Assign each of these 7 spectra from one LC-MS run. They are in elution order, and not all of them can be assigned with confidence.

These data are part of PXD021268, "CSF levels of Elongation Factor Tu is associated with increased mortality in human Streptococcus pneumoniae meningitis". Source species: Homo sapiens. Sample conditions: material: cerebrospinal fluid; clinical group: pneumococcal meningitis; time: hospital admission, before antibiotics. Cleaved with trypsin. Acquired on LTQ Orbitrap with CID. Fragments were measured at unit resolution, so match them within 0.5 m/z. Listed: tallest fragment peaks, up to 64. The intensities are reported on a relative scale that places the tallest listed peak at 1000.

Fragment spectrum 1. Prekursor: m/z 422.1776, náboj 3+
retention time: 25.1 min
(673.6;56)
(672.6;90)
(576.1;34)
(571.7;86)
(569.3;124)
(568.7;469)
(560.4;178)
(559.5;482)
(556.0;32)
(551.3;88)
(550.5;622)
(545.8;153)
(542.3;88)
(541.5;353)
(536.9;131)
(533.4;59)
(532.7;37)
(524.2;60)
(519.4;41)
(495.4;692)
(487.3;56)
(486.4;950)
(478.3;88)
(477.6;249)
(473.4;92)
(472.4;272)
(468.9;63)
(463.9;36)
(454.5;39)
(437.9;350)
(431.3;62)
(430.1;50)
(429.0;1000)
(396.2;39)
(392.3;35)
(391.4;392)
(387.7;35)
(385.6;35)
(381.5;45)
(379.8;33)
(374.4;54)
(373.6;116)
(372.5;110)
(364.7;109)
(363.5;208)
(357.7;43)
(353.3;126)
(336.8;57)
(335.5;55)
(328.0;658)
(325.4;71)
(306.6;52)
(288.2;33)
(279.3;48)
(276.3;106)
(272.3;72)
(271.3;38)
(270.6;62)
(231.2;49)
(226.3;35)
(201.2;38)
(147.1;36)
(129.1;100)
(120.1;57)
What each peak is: b(3)+ or b(7)++ 429.0; b(8)++ 486.4; y(8)++ 495.4; y(9)++ or b(9)++ 559.5; y(4)+ 536.9; y(6)-H2O++ 353.3; b(2)+ or y(2)-H2O+ 276.3; y(1)+ 147.1
Assignment: FKDLGEENFK plus a calcium ion in place of two protons (+37.947 Da), site not determined 0.80
Observed mass: 1263.511 Da

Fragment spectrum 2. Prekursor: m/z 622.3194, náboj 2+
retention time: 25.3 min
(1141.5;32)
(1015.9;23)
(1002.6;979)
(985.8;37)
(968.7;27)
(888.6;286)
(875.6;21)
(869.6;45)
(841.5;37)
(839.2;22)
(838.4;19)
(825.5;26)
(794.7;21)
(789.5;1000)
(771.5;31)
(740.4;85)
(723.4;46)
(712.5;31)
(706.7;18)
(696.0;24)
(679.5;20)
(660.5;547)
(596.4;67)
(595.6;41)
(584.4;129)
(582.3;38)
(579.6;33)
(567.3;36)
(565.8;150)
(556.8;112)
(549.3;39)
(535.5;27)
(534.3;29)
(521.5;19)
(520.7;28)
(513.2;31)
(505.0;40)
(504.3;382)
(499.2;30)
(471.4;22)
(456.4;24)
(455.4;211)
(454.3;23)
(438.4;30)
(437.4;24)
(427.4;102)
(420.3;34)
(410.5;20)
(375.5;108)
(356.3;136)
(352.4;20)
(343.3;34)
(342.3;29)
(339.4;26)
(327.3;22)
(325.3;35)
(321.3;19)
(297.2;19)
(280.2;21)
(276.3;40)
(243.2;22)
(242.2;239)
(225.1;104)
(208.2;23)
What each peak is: y(5)+ 660.5; y(7)+ 888.6; b(3)+ 356.3; b(5)+ 584.4; y(3)+ 375.5; b(2)-H2O+ 225.1; b(7)+ 869.6; y(2)+ 276.3; b(5)-NH3+ 567.3; b(8)+ 968.7; b(3)-NH3+ 339.4; y(4)-NH3+ 471.4; b(2)+ 243.2
Assignment: QNLLDD[Carbamidomethyl]LVTR 0.45
Observed mass: 1242.624 Da

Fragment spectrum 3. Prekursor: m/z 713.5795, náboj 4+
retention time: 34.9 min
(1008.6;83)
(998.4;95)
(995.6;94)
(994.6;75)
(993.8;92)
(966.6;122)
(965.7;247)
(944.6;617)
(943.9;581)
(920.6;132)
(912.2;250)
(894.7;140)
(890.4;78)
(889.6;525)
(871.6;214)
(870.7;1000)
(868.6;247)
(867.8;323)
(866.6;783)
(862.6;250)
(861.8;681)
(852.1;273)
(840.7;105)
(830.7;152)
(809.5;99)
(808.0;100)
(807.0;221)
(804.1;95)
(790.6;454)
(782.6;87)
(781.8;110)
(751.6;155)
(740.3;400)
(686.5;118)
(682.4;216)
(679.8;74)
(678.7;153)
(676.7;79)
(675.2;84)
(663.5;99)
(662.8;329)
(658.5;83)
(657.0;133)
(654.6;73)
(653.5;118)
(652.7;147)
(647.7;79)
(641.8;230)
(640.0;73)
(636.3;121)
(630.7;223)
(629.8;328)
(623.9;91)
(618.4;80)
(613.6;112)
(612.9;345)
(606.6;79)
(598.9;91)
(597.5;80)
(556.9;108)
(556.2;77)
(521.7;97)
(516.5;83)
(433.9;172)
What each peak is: y(14)++ 870.7; b(7)+ 866.6; y(21)+++ or y(14)-H2O++ 861.8; y(15)++ 943.9; y(13)++ 790.6; y(12)++ 740.3; y(16)+++ 662.8; y(15)+++ 629.8; b(7)+ isotope 867.8; b(8)+ 965.7; b(7)++ 433.9; b(6)+ 751.6; b(5)+ 652.7; y(7)+ 894.7; b(8)+ isotope 966.6; b(9)++ 556.9; y(16)++ 993.8; y(8)+ 1008.6
Assignment: [Carbamidomethyl]-LVRPEVDVM[Oxidation]C[Carbamidomethyl]TAFHDNEETFLKK 0.50; LVRPE[Carbamidomethyl]VDVM[Oxidation]C[Carbamidomethyl]TAFHDNEETFLKK 0.20
The doubt is over which residue is modified.
Observed mass: 2850.289 Da

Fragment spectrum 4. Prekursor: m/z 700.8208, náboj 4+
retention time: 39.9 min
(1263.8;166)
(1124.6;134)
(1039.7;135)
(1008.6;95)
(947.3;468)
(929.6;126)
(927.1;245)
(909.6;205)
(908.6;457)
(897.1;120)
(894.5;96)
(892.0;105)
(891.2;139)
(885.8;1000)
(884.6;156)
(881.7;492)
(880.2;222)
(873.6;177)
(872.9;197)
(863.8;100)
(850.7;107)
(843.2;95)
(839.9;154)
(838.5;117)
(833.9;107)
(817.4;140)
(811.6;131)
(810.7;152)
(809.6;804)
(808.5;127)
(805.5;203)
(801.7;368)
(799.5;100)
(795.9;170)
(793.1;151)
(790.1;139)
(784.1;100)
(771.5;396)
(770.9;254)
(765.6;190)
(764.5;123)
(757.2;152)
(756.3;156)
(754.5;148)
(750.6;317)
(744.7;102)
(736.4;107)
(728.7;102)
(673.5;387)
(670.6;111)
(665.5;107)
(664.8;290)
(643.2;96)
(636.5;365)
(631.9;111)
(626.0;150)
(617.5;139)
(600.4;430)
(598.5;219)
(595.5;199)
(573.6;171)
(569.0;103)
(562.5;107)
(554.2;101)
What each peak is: nothing assigned
Assignment: no reliable match
Observed mass: 2799.254 Da

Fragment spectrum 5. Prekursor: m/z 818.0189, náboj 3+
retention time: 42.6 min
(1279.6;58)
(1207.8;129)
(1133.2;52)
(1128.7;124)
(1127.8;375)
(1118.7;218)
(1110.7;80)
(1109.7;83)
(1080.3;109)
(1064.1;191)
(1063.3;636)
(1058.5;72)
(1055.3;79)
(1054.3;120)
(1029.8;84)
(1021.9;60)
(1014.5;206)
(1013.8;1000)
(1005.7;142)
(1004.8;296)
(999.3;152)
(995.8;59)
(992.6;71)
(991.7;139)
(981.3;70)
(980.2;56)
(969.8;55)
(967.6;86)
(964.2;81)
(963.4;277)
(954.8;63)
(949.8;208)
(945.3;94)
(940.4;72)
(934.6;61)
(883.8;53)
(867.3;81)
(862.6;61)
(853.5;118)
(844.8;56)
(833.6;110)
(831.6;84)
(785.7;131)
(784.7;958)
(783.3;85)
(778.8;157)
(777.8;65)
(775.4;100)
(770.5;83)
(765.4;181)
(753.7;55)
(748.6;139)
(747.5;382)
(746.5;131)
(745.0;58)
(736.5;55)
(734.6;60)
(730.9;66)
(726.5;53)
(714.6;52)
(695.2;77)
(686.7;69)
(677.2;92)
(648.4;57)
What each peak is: nothing assigned
Assignment: not identified
Observed mass: 2451.035 Da

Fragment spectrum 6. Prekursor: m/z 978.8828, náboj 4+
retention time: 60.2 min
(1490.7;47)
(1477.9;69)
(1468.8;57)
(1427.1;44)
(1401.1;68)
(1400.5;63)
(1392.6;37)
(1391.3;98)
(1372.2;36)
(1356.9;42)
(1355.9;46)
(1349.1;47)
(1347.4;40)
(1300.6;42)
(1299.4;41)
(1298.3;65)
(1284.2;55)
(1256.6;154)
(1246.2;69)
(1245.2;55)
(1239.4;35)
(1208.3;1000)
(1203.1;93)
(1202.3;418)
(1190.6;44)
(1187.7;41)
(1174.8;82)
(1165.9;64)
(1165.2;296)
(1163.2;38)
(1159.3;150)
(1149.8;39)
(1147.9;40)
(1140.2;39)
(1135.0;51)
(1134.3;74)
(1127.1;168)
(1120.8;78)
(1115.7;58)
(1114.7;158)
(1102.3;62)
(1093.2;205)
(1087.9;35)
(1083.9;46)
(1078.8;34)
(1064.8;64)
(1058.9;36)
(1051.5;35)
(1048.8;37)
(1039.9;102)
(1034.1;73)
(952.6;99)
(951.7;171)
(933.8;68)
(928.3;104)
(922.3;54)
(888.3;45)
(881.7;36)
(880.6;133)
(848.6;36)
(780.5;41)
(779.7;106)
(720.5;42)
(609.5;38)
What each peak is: y(32)-H2O+++ 1202.3; y(31)+++ 1165.2; y(29)+++ 1093.2; y(9)+ 951.7; y(10)+ 1114.7; b(22)++ 1256.6; y(8)+ 880.6; y(7)+ 779.7; y(28)+++ 1039.9; y(9)+ isotope 952.6; y(25)++ or b(24)-H2O++ 1391.3; y(20)++ 1174.8; y(10)+ isotope 1115.7; y(7)+ isotope 780.5; y(5)+ 609.5; y(8)+ isotope 881.7
Assignment: YQEDTC[Carbamidomethyl]YGDAGSAFAVHDLEEDTWYATGILSFDK plus a calcium ion in place of two protons (+37.947 Da), site not determined 0.40
Observed mass: 3911.502 Da

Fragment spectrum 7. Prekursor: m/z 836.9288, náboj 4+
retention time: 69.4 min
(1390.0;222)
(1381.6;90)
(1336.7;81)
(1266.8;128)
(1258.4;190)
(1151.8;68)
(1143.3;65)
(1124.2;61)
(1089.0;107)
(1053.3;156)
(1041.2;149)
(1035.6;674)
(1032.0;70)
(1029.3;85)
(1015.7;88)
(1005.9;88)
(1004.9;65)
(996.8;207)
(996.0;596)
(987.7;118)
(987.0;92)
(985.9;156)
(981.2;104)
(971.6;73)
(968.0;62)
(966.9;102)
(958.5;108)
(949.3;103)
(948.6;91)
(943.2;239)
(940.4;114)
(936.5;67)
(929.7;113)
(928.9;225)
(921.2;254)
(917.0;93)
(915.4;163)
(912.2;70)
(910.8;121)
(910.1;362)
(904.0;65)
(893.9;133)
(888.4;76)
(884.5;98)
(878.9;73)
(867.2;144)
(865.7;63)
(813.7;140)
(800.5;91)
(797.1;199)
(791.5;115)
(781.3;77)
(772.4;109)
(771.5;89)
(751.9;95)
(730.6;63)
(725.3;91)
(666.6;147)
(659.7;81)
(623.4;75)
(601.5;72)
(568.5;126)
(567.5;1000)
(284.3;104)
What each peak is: y(5)+ 567.5; y(27)+++ 1035.6; y(24)+++ 910.1; y(25)+++ 943.2; b(24)++ 1390.0; y(18)++ 1053.3; y(6)+ 666.6; y(23)+++ 867.2; y(7)+ 813.7; b(22)++ 1266.8; y(5)+ isotope 568.5; y(17)-H2O++ 987.7; y(13)++ 791.5; y(16)++ 940.4; y(19)++ 1089.0; y(26)+++ 981.2; y(5)++ 284.3; b(7)-H2O+ 800.5; b(12)-NH3+ 1336.7; b(5)-NH3+ 601.5; b(6)-NH3+ 730.6
Assignment: QLYNVEATSYALLALLQLKDFDFVPPVVR + a sodium ion in place of a proton (+21.982 Da) (site open) 0.90
Observed mass: 3343.686 Da